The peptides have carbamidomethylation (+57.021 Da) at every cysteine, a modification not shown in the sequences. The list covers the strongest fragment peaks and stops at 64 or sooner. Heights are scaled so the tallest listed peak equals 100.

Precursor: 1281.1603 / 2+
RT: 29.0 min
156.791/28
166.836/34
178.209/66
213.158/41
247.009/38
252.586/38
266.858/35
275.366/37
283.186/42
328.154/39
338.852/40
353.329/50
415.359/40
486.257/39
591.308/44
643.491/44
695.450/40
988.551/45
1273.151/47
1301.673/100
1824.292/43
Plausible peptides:
1) IVLSGQYARPTDAQINAATSQTQK (60%)
Observed mass: 2560.306 Da
Ions assigned: 213.158 [b2], 591.308 [y5], 988.551 [b9], 1301.673 [b12]

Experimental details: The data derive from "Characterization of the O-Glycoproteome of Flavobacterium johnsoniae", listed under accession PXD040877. The sample was sourced from Flavobacterium johnsoniae UW101. The sample: strain: UW101; material: soluble fraction; extract: SDS-PAGE gel bands, trypsin digest. The enzyme used for digestion was trypsin. What were the spectra measured on? Orbitrap Fusion Lumos.